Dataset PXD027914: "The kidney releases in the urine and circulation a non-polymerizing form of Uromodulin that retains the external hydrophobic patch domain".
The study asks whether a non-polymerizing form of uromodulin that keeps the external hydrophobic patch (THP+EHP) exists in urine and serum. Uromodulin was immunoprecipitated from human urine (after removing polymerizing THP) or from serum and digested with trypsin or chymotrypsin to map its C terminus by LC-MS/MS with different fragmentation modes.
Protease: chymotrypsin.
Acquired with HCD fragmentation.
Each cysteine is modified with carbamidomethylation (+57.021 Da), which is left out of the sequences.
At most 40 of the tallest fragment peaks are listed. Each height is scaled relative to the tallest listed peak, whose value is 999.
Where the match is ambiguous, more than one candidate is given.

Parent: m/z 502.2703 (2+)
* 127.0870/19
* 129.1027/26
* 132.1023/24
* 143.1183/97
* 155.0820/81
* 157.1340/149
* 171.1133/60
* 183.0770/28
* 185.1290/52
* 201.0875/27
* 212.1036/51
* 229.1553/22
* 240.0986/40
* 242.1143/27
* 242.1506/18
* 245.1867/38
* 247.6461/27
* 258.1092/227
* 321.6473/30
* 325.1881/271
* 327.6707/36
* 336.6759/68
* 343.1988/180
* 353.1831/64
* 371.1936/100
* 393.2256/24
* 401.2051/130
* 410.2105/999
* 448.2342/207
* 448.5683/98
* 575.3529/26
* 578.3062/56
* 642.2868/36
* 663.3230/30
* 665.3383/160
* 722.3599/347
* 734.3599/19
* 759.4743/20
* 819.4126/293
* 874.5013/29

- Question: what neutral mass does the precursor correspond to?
  Neutral mass = 2 × (m/z − 1.00728) = 1002.526 Da.

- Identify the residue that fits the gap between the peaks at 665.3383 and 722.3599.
  The separation is 57.0216, consistent with glycine (G) at residue mass 57.0215.

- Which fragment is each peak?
  y3 +ARF: 393.2256
y5 +GQ: 578.3062
y6 +S: 665.3383
y7 +G: 722.3599
y8 +P: 819.4126
y8(2+): 410.2105
b2 +AL: 185.1290
y8-H2O(2+): 401.2051
a2: 157.1340
int PG-CO: 127.0870
int PG: 155.0820
int PGS: 242.1143

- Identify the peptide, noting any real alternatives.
  ALPGSGQARF
Confidence: confident
Next best: none found

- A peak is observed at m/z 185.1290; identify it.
  Peak at m/z 185.1290, assigned b2: the first 2 residues (AL), charge 1+.

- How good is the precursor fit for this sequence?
  +1.4 ppm, based on a calculated m/z of 502.2696.